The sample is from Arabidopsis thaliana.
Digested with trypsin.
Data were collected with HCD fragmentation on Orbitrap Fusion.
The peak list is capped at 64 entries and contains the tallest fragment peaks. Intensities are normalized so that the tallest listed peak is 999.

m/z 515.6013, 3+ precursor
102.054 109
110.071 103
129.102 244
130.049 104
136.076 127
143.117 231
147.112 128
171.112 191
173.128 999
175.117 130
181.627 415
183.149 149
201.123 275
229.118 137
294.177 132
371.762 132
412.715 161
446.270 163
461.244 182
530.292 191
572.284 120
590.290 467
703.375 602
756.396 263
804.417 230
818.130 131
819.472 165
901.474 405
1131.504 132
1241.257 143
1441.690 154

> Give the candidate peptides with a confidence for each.
SLLDTNPTIESQAR (prob. 0.99)

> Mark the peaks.
E immonium 102.05; a2 173.13; y1 175.12; b2 201.12; internal LD 229.12; y4 461.24; b5 530.29; y5-18 572.28; y5 590.29; y6 703.38; y7 804.42; y8 901.47

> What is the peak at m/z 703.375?
The ion at m/z 703.375 is y6, corresponding to the last 6 residues (IESQAR), charge 1+.